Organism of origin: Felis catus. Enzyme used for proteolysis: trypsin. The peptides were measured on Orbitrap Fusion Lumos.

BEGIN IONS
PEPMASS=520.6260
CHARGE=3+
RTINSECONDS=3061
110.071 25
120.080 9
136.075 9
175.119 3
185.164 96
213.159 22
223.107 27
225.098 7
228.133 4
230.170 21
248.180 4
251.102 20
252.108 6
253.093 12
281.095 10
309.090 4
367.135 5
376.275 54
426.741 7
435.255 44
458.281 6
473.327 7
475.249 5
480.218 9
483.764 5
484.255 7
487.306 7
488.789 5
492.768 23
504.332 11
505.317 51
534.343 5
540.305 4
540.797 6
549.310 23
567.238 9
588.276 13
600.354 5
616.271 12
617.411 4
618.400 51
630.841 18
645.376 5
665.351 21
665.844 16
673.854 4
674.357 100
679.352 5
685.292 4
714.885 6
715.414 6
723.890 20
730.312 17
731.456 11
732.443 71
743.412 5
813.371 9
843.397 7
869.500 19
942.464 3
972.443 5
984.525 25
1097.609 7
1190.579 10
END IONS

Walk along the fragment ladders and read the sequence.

Precursor m/z 520.6260 at 3+ works out to 1558.856 Da neutral mass.

The y ladder begins at 19.018 (water plus a proton) and is read from the C-terminus:
y1 376.275: +357.257 = K(+229.16)
y2 505.317: +129.042 = E
y3 618.400: +113.083 = L/I
y4 732.443: +114.043 = N
y5 869.500: +137.057 = H
y6 984.525: +115.025 = D
y7 1097.609: +113.084 = L/I
From: last y ion; to: whole peptide (MH+); difference: 462.25 = a gap that this step does not resolve

Beginning at a proton (1.007), read the b ions from the N-terminus:
b2 213.159: +212.152 = tentatively L/I + V, order unknown
b? 942.464: +729.305 = a gap that this step does not resolve
Last b -> MH+ - H2O (whole peptide): 599.39 = a gap that this step does not resolve

The complement of y 1097.609 lies 250.10 from b 213.159: tentatively S + Y, order unknown

These steps get as far as (212.152 Da)(250.10 Da)LDHNLEK(tmt), leaving the gaps open. I and L are not distinguished.

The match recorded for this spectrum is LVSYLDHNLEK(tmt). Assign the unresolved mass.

The gap of 212.152 is LV, calculated 212.152.
The gap of 250.10 is SY, calculated 250.095.
Total: 1558.856 Da calculated, 1558.856 Da from the precursor.

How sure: 99%
Peak assignments: immonium H at 110.071, immonium Y at 136.075, a2 at 185.164, b2 at 213.159, SY-CO internal at 223.107, DH-CO internal at 225.098, NL internal at 228.133, intact tag at 230.170, SY internal at 251.102, HN internal at 252.108, DH internal at 253.093, DHN internal at 367.135, y1 at 376.275, y5-NH3++ at 426.741, y5++ at 435.255, LDHN internal at 480.218, y6-H2O++ at 483.764, y6-NH3++ at 484.255, y2-H2O at 487.306, y6++ at 492.768, y2 at 505.317, y7-H2O++ at 540.305, y7-NH3++ at 540.797, y7++ at 549.310, y3 at 618.400, y8++ at 630.841, y9-H2O++ at 665.351, y9-NH3++ at 665.844, y9++ at 674.357, y10-H2O++ at 714.885, y4-NH3 at 715.414, y10++ at 723.890, y4 at 732.443, y5 at 869.500, b8 at 942.464, y6 at 984.525, y7 at 1097.609